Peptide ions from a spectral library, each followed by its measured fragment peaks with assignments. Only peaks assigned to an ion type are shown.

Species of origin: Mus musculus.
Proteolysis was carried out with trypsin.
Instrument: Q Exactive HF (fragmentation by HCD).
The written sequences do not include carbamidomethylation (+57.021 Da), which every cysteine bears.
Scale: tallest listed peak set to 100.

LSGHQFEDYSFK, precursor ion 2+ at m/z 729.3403
Peak: 110.071 / 100 <immonium H>
Peak: 120.081 / 91 <immonium F>
Peak: 129.102 / 72 <y1-H2O>
Peak: 130.086 / 50 <y1-NH3>
Peak: 136.075 / 87 <immonium Y>
Peak: 147.112 / 69 <y1>
Peak: 167.092 / 19 <int GH-CO>
Peak: 173.128 / 15 <a2>
Peak: 183.113 / 8 <b2-H2O>
Peak: 195.087 / 29 <int GH>
Peak: 201.123 / 8 <b2>
Peak: 240.133 / 13 <b3-H2O>
Peak: 251.100 / 12 <int YS>
Peak: 282.116 / 12 <int SGH>
Peak: 294.180 / 36 <y2>
Peak: 323.145 / 14 <int GHQ>
Peak: 367.207 / 26 <a4>
Peak: 381.213 / 24 <y3>
Peak: 395.200 / 13 <b4>
Peak: 410.175 / 8 <int SGHQ>
Peak: 523.260 / 8 <b5>
Peak: 544.273 / 25 <y4>
Peak: 914.402 / 17 <b8>
Peak: 935.404 / 16 <y7>
Certainty: 99%